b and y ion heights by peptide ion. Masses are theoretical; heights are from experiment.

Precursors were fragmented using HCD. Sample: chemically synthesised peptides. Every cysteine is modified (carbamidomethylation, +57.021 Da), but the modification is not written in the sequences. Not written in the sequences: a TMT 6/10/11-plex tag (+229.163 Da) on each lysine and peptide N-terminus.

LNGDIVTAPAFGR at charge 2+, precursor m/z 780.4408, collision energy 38
#1 175.12 [39] y1
#2 232.14 [11] y2
#3 343.25 [52] b1
#4 379.21 [6] y3
#5 450.25 [3] y4
#6 457.30 [21] b2
#7 514.32 [6] b3
#8 547.30 [37] y5
#9 618.34 [16] y6
#10 629.35 [100] b4
#11 719.38 [17] y7
#12 742.43 [39] b5
#13 818.45 [15] y8
#14 841.50 [25] b6
#15 931.54 [46] y9
#16 942.55 [18] b7
#17 1013.58 [15] b8
#18 1046.56 [3] y10
#19 1103.58 [10] y11
#20 1181.67 [3] b10
#21 1217.63 [20] y12
#22 1385.76 [5] b12

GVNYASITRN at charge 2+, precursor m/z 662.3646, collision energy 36
#1 133.06 [7] y1
#2 287.19 [25] b1
#3 289.16 [7] y2
#4 386.26 [18] b2
#5 390.21 [6] y3
#6 500.30 [39] b3
#7 503.29 [4] y4
#8 590.33 [8] y5
#9 596.34 [45] b9++
#10 661.36 [12] y6
#11 663.37 [51] b4
#12 734.40 [58] b5
#13 821.44 [100] b6
#14 824.43 [20] y7
#15 934.52 [30] b7
#16 938.47 [27] y8
#17 1035.57 [22] b8
#18 1037.54 [14] y9

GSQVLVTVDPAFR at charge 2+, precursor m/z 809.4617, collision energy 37
#1 175.12 [10] y1
#2 287.19 [3] b1
#3 322.19 [1] y2
#4 374.22 [4] b2
#5 490.28 [100] y4
#6 502.28 [14] b3
#7 601.35 [17] b4
#8 714.43 [19] b5
#9 805.42 [2] y7
#10 813.50 [11] b6
#11 904.49 [1] y8
#12 914.55 [5] b7
#13 1013.62 [1] b8
#14 1017.57 [2] y9
#15 1128.65 [15] b9

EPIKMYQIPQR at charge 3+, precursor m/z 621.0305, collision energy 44
#1 175.12 [82] y1
#2 303.18 [4] y2
#3 359.21 [100] b1
#4 400.23 [61] y3
#5 456.27 [15] b2
#6 463.81 [50] b4++
#7 513.31 [13] y4
#8 529.33 [37] b5++
#9 569.35 [11] b3
#10 610.86 [26] b6++
#11 641.37 [8] y5
#12 646.87 [5] y8++
#13 674.89 [30] b7++
#14 703.41 [3] y9++
#15 731.43 [4] b8++
#16 751.94 [23] y10++
#17 804.44 [11] y6
#18 843.99 [2] b10++
#19 935.48 [12] y7
#20 1292.73 [2] y8
#21 1348.77 [7] b7

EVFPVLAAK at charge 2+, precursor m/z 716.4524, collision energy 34
#1 359.21 [62] b1
#2 376.28 [31] y1
#3 414.28 [4] y6++
#4 447.31 [27] y2
#5 458.28 [76] b2
#6 487.82 [3] y7++
#7 518.35 [31] y3
#8 605.35 [100] b3
#9 631.43 [26] y4
#10 702.40 [6] b4
#11 730.50 [8] y5
#12 801.47 [18] b5
#13 827.56 [99] y6
#14 914.55 [13] b6
#15 974.62 [32] y7
#16 985.59 [11] b7
#17 1056.63 [7] b8
#18 1073.69 [14] y8

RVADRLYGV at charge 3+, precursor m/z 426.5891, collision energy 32
#1 118.09 [62] y1
#2 175.11 [94] y2
#3 193.64 [50] b1++
#4 278.69 [6] b3++
#5 336.21 [100] b4++
#6 338.17 [12] y3
#7 414.26 [31] b5++
#8 552.33 [12] b7++
#9 580.84 [12] b8++
#10 607.36 [44] y5
#11 671.40 [6] b4
#12 722.38 [12] y6
#13 793.42 [25] y7
#14 892.49 [12] y8

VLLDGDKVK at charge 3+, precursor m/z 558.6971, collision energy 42
#1 329.24 [100] b1
#2 376.28 [94] y1
#3 416.80 [82] y3++
#4 442.32 [60] b2
#5 475.34 [29] y2
#6 502.83 [83] y5++
#7 555.41 [24] b3
#8 560.34 [19] y6++
#9 600.37 [16] b7++
#10 616.88 [32] y7++
#11 649.91 [9] b8++
#12 670.43 [66] b4
#13 673.43 [51] y8++
#14 842.48 [37] b6
#15 1004.65 [6] y5

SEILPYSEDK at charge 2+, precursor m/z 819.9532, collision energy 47
#1 317.20 [33] b1
#2 376.28 [23] y1
#3 446.24 [100] b2
#4 491.30 [4] y2
#5 559.33 [19] b3
#6 620.35 [1] y3
#7 672.41 [4] b4
#8 707.38 [2] y4
#9 967.49 [2] y6